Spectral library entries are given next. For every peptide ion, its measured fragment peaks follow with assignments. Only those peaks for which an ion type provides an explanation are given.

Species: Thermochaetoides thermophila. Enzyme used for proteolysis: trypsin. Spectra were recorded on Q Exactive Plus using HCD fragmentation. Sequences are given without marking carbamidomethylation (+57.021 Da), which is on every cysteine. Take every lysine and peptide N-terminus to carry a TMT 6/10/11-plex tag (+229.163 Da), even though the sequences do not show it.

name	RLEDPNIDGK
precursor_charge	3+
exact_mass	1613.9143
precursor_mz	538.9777
# Mass	relative abundance	assignment
212.102	2	internal PN
230.170	7	intact tag
314.702	6	b3 2+
372.215	100	b4 2+
376.275	7	y1
420.741	2	b5 2+
433.296	32	y2
477.763	11	b6 2+
533.303	9	parent-NH3 3+
548.323	24	y3
591.818	8	b8 2+
611.370	2	b3-NH3
628.390	3	b3
661.407	8	y4
726.397	8	b4-NH3
743.424	11	b4
775.451	3	y5
855.477	2	y6-NH3
872.503	43	y6
937.492	3	b6-NH3
954.519	6	b6
Assignment confidence: confident

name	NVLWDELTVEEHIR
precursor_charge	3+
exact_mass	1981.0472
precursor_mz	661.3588
# Mass	relative abundance	assignment
102.055	7	Imm-E
110.071	7	Imm-H
159.091	32	Imm-W
175.118	14	y1
230.169	15	intact tag
245.076	14	internal DE
288.202	9	y2
302.112	17	internal WD
344.213	11	b1
415.285	8	a2
425.260	17	y3
443.280	52	b2
554.303	27	y4
556.364	100	b3
665.334	6	y5-H2O
683.346	71	y5
742.443	28	b4
782.414	58	y6
857.470	79	b5
866.438	6	y7-NH3
883.461	98	y7
958.518	12	a6
986.512	83	b6
996.545	25	y8
1099.596	10	b7
1125.586	11	y9
1182.632	8	b8-H2O
1240.611	12	y10
Assignment confidence: probable

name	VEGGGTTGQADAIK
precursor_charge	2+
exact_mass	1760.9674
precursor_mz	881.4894
# Mass	relative abundance	assignment
230.169	65	intact tag
301.242	24	a1
329.237	38	b1
376.274	68	y1
458.280	37	b2
489.358	23	y2
515.299	11	b3
560.395	100	y3
572.323	9	b4
629.345	9	b5
675.421	17	y4
730.393	14	b6
746.460	17	y5
831.439	18	b7
872.484	44	parent-H2O 2+
888.461	8	b8
931.539	20	y7
1016.520	26	b9
1032.591	12	y8
1087.556	13	b10
1133.634	8	y9
1190.651	10	y10
1202.582	92	b11
1247.680	10	y11
1273.620	29	b12
1304.698	35	y12
1386.705	26	b13
1433.742	36	y13
Assignment confidence: confident

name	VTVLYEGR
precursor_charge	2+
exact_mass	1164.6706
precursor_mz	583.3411
# Mass	relative abundance	assignment
136.075	25	Imm-Y
158.092	18	y1-NH3
175.119	41	y1
215.114	16	y2-NH3
230.170	100	intact tag
232.140	92	y2
301.243	28	a1
329.238	35	b1
430.285	26	b2
529.354	53	b3
574.334	14	parent-H2O 2+
637.329	14	y5
642.438	80	b4
736.396	18	y6
805.502	41	b5
837.446	74	y7
934.544	52	b6
991.559	14	b7
Assignment confidence: confident

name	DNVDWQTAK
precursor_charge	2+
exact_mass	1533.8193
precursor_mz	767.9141
# Mass	relative abundance	assignment
230.170	53	intact tag
345.196	20	b1
376.275	28	y1
447.312	18	y2
459.239	19	b2
530.312	16	a3
548.360	28	y3
558.307	18	b3
673.334	100	b4
676.418	18	y4
758.909	26	parent-H2O 2+
759.405	44	parent-NH3 2+
859.413	18	b5
862.497	63	y5
977.524	29	y6
987.471	23	b6
1088.518	13	b7
1159.555	11	b8
1190.637	15	y8
Assignment confidence: confident